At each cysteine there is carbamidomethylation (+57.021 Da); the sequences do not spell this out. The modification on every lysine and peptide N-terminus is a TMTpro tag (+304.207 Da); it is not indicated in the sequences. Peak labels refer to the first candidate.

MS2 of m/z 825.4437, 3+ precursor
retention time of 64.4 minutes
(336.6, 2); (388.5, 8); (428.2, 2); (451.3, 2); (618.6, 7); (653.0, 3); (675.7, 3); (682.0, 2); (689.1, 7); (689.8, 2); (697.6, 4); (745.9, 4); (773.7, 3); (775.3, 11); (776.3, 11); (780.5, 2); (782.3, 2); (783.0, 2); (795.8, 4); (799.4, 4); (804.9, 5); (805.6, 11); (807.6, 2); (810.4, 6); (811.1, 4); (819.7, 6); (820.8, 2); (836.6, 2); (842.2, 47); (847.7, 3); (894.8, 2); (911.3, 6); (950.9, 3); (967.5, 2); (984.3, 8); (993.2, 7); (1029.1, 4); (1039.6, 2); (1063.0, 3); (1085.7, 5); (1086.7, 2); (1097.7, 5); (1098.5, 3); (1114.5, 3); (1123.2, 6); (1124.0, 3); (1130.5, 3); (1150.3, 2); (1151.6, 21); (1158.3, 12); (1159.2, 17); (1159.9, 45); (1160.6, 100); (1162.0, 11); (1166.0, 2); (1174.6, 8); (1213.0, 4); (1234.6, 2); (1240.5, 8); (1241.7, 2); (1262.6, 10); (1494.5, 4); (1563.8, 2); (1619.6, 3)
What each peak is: 428.2 [y4^2+], 745.9 [b10^2+], 810.4 [b11^2+], 967.5 [y5-NH3], 993.2 [y13^2+], 1097.7 [y6], 1098.5 [y6 M+1], 1234.6 [y7], 1240.5 [b8], 1563.8 [y10], 1619.6 [b11]
ID: NAYEESLEHLETFKR 0.90
PTMs: only the fixed ones; Bond coverage: 6 of 14; Observed mass: 2473.309 Da; Residues whose order the peaks leave open: N1-A2, Y3-E5, S6-E8, T12-R15

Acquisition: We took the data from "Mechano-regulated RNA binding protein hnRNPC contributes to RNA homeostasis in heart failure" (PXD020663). Biological source: Homo sapiens. The study asks how extracellular matrix remodelling in heart failure changes the RNA-binding protein hnRNPC, its localisation to the sarcomeric Z-disk, and alternative splicing. The proteomics part uses hnRNPC immunoprecipitation and TMT-labelled quantitative proteomics. Digestion of the proteins employed trypsin. Acquisition: CID on Orbitrap Fusion Lumos. MS2 resolution: low (0.5 m/z tolerance).